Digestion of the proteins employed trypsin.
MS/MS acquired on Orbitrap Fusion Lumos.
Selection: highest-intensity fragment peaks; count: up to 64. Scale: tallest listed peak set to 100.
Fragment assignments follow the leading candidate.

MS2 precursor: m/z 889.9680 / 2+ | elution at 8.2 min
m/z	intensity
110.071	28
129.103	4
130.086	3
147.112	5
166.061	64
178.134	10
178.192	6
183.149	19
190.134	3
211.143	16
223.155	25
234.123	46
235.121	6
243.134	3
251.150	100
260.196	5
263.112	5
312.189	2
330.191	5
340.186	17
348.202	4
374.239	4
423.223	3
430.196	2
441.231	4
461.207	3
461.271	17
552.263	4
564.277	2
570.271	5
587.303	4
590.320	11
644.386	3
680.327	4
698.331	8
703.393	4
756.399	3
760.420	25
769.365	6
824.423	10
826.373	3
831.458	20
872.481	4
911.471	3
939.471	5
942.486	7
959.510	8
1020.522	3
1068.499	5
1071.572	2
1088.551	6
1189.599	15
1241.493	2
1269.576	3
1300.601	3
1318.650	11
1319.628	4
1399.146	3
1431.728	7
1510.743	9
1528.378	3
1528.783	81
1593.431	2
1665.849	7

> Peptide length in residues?
A total of 16 residues.

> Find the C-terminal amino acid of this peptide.
K, that is, lysine.

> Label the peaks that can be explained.
y1 = 147.112, y2 = 260.196, y3 = 374.239, y4 = 461.271, y6 = 703.393, y7 = 760.420, y8 = 831.458, y9 = 959.510, y10 = 1088.551, y13 = 1431.728, y14 = 1528.783, y15 = 1665.849, b2 = 251.150, b3 = 348.202, b5 = 590.320, b12 = 1318.650, y1-H2O = 129.103, y1-NH3 = 130.086, y9-NH3 = 942.486, y15-H2O++ = 824.423, b3-H2O = 330.191, a2 = 223.155, internal PL-CO = 183.149, internal PL = 211.143, internal HP = 235.121, internal LE = 243.134, internal PLE = 340.186, internal PLET = 441.231, internal PLETE = 570.271, internal PLETEQ = 698.331, immonium H = 110.071

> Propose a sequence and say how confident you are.
IHPLETEQAGLESNLK - 99%

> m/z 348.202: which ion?
The ion b3 gives the peak at m/z 348.202; it corresponds to the first 3 residues (IHP), charge 1+.